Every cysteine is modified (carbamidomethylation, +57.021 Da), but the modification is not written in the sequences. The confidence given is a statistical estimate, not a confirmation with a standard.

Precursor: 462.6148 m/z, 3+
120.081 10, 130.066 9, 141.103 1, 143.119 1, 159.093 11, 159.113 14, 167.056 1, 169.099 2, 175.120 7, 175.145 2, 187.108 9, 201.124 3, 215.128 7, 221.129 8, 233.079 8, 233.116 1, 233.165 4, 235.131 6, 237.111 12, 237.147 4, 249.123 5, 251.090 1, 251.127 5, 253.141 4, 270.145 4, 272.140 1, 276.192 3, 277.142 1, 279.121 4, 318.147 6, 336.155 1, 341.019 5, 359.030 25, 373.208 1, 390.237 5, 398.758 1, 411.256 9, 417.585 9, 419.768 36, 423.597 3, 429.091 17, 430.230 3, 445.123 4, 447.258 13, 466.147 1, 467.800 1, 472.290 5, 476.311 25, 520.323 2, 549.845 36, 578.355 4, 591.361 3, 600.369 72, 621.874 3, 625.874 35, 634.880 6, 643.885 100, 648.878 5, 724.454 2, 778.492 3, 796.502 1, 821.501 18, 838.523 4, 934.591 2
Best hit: VSTFLPLRPLSR
Certainty: 99%
Modifications: none | Formula: C64H108N18O16 | Calculated monoisotopic mass: 1384.8191 Da | Explained intensity: 63% | Source protein: Small ribosomal subunit protein mS31 (MRPS31, Q92665) | Taxon: Homo sapiens
Annotated peaks:
175.120: y1
472.290: y4
838.523: y7
419.768: y7++
476.311: y8++
549.845: y9++
600.369: y10++
643.885: y11++
187.108: b2
724.454: y6-NH3
821.501: y7-NH3
411.256: y7-NH3++
934.591: y8-NH3
467.800: y8-NH3++
591.361: y10-H2O++
634.880: y11-H2O++
169.099: b2-H2O
270.145: b3-H2O
159.113: a2
201.124: int. LS
221.129: int. TF-CO
249.123: int. TF
318.147: int. STF-H2O
336.155: int. STF
120.081: immonium F

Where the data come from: The biological material was derived from Homo sapiens. Peptides were generated by digestion with trypsin. Fragmentation | HCD.